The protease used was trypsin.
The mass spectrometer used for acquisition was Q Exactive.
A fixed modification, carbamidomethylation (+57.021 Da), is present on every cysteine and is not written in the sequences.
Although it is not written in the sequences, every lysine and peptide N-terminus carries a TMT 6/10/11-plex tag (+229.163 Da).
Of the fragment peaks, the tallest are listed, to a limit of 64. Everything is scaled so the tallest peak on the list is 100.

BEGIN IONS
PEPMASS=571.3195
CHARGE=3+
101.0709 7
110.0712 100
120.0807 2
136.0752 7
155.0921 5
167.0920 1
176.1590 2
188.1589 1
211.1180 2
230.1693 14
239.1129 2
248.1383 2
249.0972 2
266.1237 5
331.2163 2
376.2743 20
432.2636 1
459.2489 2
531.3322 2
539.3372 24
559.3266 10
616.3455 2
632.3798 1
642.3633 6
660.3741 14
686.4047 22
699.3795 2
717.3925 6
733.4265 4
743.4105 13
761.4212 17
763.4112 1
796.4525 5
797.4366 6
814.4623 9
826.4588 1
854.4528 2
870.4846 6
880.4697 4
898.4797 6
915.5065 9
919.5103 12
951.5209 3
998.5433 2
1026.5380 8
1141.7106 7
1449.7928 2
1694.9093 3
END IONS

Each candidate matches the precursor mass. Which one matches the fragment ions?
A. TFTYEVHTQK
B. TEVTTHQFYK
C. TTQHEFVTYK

Candidate B.

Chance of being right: 99%
Interpreted peaks: 110.0712 [immonium H] | 539.3372 [y(2)] | 686.4047 [y(3)] | 376.2743 [y(1)] | 761.4212 [b(5)] | 230.1693 [whole tag] | 660.3741 [b(4)] | 743.4105 [b(5)-H2O] | 559.3266 [b(3)] | 814.4623 [y(4)] | 1026.5380 [b(7)] | 101.0709 [immonium Q] | 136.0752 [immonium Y] | 797.4366 [y(4)-NH3] | 898.4797 [b(6)] | 642.3633 [b(4)-H2O] | 870.4846 [a(6)] | 796.4525 [y(4)-H2O] | 266.1237 [int(HQ)] | 733.4265 [a(5)] | 880.4697 [b(6)-H2O] | 951.5209 [y(5)] | 331.2163 [b(1)] | 239.1129 [int(TH)] | 120.0807 [immonium F] | 211.1180 [int(TH-CO)] | 531.3322 [a(3)] | 998.5433 [a(7)] | 432.2636 [a(2)] | 632.3798 [a(4)]